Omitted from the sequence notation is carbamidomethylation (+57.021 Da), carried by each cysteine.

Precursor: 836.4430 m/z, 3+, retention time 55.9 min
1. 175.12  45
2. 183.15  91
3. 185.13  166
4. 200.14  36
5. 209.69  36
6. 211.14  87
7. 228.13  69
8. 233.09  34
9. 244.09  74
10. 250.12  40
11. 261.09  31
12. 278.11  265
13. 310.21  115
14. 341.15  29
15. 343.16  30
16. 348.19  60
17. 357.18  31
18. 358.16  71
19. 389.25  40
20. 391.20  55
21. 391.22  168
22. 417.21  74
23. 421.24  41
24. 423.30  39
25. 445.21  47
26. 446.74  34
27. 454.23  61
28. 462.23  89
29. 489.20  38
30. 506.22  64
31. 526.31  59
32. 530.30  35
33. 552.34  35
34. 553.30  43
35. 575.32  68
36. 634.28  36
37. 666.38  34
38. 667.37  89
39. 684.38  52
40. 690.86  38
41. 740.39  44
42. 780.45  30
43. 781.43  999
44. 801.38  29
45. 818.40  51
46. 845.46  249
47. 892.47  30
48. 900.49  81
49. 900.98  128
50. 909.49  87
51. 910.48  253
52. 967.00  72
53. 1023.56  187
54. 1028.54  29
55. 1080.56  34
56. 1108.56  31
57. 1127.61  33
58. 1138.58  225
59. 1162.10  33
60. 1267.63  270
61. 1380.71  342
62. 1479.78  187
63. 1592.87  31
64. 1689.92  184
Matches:
- AIYNLDQPIVLEDLEPGTHTLR, very high
Matched intensity: 93%
Source protein: Slr1624 protein (slr1624, P74339)
Observed mass: 2506.307 Da
Fragment ions: 781.43 is y7, 1380.71 is y12, 1267.63 is y11, 278.11 is int YN, 910.48 is y8, 845.46 is y15 2+, 1138.58 is y10, 1023.56 is y9, 1479.78 is y13, 1689.92 is y15, 391.22 is y7 2+, 185.13 is b2, 900.98 is y16-NH3 2+, 310.21 is int PIV, 183.15 is int PI-CO, 667.37 is int PIVLED, 462.23 is b4, 211.14 is int PI, 909.49 is y16 2+, 900.49 is y16-H2O 2+, 244.09 is int DQ, 967.00 is y17 2+, 358.16 is int LED, 228.13 is int NL, 575.32 is b5, 506.22 is int YNLD, 454.23 is int LDQP, 348.19 is b3, 526.31 is y4, 391.20 is int IYN, 684.38 is y6, 818.40 is b7, 445.21 is b4-NH3, 175.12 is y1, 740.39 is y13 2+, 389.25 is y3, 250.12 is int YN-CO, 423.30 is int PIVL, 690.86 is y12 2+, 200.14 is int NL-CO, 552.34 is int PIVLE, 1080.56 is y19 2+, 446.74 is y8-H2O 2+, 1127.61 is b10, 1162.10 is y20 2+, 357.18 is int LDQ, 1592.87 is y14, 343.16 is int NLD, 892.47 is y8-H2O, 801.38 is b7-NH3, 341.15 is int DQP, 1028.54 is b9

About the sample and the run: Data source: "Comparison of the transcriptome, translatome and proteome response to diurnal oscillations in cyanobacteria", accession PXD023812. Origin (species): Synechocystis sp. PCC 6803 substr. GT-I. Sample conditions: strain: PCC 6803 substrain GT-I; material: cells; medium: BG-11; setting: turbidostat photobioreactor, artificial day-night light regime, 7% CO2. Protein cleavage by trypsin. Fragmentation was carried out by HCD, with Q Exactive HF as the instrument.